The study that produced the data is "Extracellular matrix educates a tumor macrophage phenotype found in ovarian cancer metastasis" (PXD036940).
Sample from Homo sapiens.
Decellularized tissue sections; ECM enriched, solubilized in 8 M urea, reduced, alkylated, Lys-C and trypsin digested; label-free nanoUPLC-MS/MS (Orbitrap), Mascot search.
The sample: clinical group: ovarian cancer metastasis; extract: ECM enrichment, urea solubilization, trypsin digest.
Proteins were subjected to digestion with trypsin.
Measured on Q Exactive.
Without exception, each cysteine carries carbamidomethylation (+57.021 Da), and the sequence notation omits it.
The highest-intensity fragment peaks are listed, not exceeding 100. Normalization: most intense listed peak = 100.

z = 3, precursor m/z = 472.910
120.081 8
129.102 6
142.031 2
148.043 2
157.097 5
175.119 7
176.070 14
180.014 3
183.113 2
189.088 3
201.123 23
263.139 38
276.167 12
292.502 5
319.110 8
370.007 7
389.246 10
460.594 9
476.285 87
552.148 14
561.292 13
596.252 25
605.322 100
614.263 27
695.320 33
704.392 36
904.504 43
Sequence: DLM[Oxidation]HTVVESLTR 95%
Intensity explained: 74%; Backbone bonds with an ion: 8 of 11; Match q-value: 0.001; Source protein: Collagen alpha-1(XIV) chain (COL14A1, Q05707); Protein's organism: Homo sapiens; Measured neutral mass: 1415.708 Da
Fragment ions:
605.322  y5
476.285  y4
904.504  y8
704.392  y6
695.320  b6-H2O
614.263  b5
596.252  b5-H2O
201.123  a2
276.167  y2
389.246  y3
175.119  y1